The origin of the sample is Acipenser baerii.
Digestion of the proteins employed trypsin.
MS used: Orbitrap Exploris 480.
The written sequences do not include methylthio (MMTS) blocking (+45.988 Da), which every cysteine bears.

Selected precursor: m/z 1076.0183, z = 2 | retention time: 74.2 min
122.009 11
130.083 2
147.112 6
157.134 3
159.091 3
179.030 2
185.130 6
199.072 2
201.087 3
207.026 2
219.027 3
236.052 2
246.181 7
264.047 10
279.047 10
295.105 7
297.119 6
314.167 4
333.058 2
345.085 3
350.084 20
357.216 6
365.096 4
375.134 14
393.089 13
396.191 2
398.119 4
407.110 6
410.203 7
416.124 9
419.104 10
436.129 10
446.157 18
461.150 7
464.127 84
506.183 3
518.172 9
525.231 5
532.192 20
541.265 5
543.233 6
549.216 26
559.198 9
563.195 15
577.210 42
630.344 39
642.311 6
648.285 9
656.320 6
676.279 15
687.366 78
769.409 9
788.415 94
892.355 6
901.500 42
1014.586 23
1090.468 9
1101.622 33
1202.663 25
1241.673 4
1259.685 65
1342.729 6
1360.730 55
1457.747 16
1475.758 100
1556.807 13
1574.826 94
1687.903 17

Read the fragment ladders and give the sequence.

At charge 2+, a precursor m/z of 1076.0183 gives a neutral mass of 2150.022 Da.

y ions: C-terminus first, starting mass water plus a proton (19.018):
y1 147.112: +128.094 = K
y2 246.181: +99.069 = V
y ion 630.344: +384.163 = residues left unassigned
y ion 687.366: +57.022 = G
y ion 788.415: +101.049 = T
y ion 901.500: +113.085 = L/I
y ion 1014.586: +113.086 = L/I
y ion 1101.622: +87.036 = S
y ion 1202.663: +101.041 = T
y ion 1259.685: +57.022 = G
y ion 1360.730: +101.045 = T
y ion 1475.758: +115.028 = D
y ion 1574.826: +99.068 = V
y ion 1687.903: +113.077 = L/I
How far from the last y ion to MH+? 463.13 = residues left unassigned

For the b series, read from the N-terminus and start from a proton (1.007):
b ion 264.047: +263.040 = a mass that would fit C(+45.99) + N
b ion 393.089: +129.042 = E
b ion 464.127: +71.038 = A
b ion 577.210: +113.083 = L/I
b ion 676.279: +99.069 = V
b ion 892.355: +216.076 = a mass that would fit D + T, or E + S

Reading, N- to C-terminus: <263.040>EALVDTGTSLLTG<384.163>VK (unresolved stretches are given as masses). Any L could be I.

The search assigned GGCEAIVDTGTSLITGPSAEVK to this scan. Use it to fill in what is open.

263.040 Da is GGC[Methylthio], whose residues add up to 263.040.
384.163 Da is PSAE, whose residues add up to 384.164.
Whole peptide: calculated 2150.024 Da, measured 2150.022.

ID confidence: 99%
Peaks accounted for:
147.112,y1
246.181,y2
630.344,y6
687.366,y7
788.415,y8
901.500,y9
1014.586,y10
1101.622,y11
1202.663,y12
1259.685,y13
1360.730,y14
1475.758,y15
1574.826,y16
1687.903,y17
264.047,b3
393.089,b4
464.127,b5
577.210,b6
676.279,b7
892.355,b9
357.216,y3-H2O
1241.673,y13-H2O
1342.729,y14-H2O
1457.747,y15-H2O
1556.807,y16-H2O
559.198,b6-H2O
236.052,a3
365.096,a4
436.129,a5
549.216,a6
648.285,a7
157.134,internal-AI-CO
179.030,internal-GC-CO
185.130,internal-AI
201.087,internal-EA
207.026,internal-GC
279.047,internal-CE
350.084,internal-CEA